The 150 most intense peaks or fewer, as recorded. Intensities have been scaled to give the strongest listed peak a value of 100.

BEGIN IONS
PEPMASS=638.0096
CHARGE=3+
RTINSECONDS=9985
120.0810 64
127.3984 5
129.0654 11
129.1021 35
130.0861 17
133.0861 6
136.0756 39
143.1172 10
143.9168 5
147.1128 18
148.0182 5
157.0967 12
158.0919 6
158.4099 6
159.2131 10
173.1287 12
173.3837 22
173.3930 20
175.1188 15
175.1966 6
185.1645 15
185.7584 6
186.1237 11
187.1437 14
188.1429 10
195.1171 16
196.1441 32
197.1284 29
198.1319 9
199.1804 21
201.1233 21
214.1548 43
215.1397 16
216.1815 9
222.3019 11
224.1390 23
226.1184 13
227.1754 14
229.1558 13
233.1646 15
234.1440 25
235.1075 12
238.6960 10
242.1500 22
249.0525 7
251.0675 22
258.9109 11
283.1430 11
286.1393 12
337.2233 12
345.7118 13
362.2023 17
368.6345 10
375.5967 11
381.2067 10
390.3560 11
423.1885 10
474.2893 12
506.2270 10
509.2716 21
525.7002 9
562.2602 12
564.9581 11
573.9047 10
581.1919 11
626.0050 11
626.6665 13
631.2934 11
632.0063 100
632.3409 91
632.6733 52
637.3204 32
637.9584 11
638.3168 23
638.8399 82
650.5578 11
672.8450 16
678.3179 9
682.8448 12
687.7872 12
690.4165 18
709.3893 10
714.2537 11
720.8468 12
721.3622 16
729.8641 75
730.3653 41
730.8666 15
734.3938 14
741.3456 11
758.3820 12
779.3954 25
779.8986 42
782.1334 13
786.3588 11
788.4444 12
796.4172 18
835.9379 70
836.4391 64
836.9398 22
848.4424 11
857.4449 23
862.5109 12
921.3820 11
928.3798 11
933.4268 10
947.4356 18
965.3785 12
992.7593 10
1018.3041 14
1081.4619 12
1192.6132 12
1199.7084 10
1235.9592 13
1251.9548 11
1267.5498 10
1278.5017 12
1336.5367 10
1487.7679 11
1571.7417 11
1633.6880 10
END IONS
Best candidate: QILVNAGGVLESTVFQSK and a sodium ion in place of a proton (+21.982 Da), position not fixed by the fragments
Confidence: tentative, 45%
Other contenders: QLLVNAGGVLESTVFQSK + a sodium ion in place of a proton (+21.982 Da) (site open) [tentative, 45%]
The I/L forms fit the peaks equally well.
Peaks accounted for under the best match:
| m/z | ion |
|---|---|
| 120.0810 | immonium F |
| 129.1021 | y1-H2O |
| 130.0861 | y1-NH3 |
| 147.1128 | y1 |
| 214.1548 | a2 |
| 224.1390 | b2-H2O |
| 234.1440 | y2 |
| 242.1500 | b2 |
| 337.2233 | b3-H2O |
| 362.2023 | y3 |
| 509.2716 | y4 |
| 632.0063 | precursor-H2O+++ |
| 632.3409 | precursor-H2O+++ iso1 |
| 632.6733 | precursor-H2O+++ iso2 |
| 672.8450 | y13++ |
| 709.3893 | y6 |
| 729.8641 | y14++ |
| 730.3653 | y14++ iso1 |
| 730.8666 | y14++ iso2 |
| 779.3954 | y15++ |
| 779.8986 | y15++ iso1 |
| 796.4172 | y7 |
| 835.9379 | y16++ |
| 836.4391 | y16++ iso1 |
| 836.9398 | y16++ iso2 |
| 947.4356 | y8 |

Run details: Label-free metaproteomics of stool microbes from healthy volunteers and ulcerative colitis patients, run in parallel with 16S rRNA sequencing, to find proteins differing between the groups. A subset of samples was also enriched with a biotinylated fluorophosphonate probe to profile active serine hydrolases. The sample: organism: human gut microbiota; material: fecal microbes (stool). The enzyme used for digestion was trypsin. Which instrument and fragmentation? Orbitrap Fusion and HCD.